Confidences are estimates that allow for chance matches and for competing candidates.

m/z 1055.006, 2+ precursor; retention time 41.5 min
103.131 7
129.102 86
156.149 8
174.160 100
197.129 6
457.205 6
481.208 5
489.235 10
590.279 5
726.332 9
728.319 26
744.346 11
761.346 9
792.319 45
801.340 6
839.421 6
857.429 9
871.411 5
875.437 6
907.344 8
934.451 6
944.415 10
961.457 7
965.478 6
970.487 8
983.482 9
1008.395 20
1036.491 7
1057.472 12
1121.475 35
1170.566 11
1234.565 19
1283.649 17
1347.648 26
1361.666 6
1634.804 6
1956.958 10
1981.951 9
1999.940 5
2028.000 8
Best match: SNTTASTVLIITDPM[Oxidation]ERDE - 0.90
Mods: oxidation on M15
Molecular formula: C86H145N23O36S
Theoretical neutral mass: 2107.9943 Da
Cleavages seen: 7 of 18
Residues whose order the peaks leave open: S1-A5, S6-V8, P14-E19
Matched peaks: 792.319 y6; 1121.475 y9; 1347.648 y11; 728.319 y6-CH4SO; 1008.395 y8; 1234.565 y10; 1283.649 y11-CH4SO; 744.346 b8-H2O; 1170.566 y10-CH4SO; 857.429 b9-H2O; 907.344 y7; 457.205 b5-H2O; 875.437 b9; 1634.804 y14

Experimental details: The peptides come from proteins digested with trypsin.